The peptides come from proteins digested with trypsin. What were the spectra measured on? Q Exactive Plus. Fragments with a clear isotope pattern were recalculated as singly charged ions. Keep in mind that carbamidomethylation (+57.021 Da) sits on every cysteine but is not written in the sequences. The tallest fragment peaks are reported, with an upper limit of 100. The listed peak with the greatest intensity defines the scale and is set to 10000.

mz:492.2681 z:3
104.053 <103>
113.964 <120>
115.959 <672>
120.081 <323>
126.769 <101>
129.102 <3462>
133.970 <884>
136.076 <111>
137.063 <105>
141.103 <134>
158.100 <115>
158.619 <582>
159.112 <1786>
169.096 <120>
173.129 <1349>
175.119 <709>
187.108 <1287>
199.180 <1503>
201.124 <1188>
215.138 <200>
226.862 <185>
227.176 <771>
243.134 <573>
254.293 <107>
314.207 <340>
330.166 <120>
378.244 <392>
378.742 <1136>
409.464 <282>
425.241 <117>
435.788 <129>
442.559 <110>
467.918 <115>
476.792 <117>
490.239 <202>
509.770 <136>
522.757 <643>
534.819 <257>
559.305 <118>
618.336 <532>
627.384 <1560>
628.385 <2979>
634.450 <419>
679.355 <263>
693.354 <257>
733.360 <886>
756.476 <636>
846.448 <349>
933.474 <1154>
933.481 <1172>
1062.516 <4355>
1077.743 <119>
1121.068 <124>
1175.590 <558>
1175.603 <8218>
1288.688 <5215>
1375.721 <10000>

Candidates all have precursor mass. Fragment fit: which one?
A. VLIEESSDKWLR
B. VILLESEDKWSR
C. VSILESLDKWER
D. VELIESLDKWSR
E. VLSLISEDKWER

C, sequence VSILESLDKWER. b and y ions matched: 2 for A, 2 for B, 11 for C, 2 for D and 7 for E.

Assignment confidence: 0.99
Fragment annotation: 159.112 = a2+, 169.096 = b2-H2O+, 173.129 = int SI-CO, 175.119 = y1+, 187.108 = b2+, 199.180 = int IL-CO, 201.124 = int SI, 215.138 = int LE-CO, 227.176 = int IL, 243.134 = int LE, 314.207 = int SIL, 330.166 = int LES, 490.239 = y3+, 522.757 = y8-H2O++, 618.336 = y4+, 679.355 = y11-H2O++, 733.360 = y5+, 846.448 = y6+, 933.481 = y7+, 1062.516 = y8+, 1175.603 = y9+, 1288.688 = y10+, 1375.721 = y11+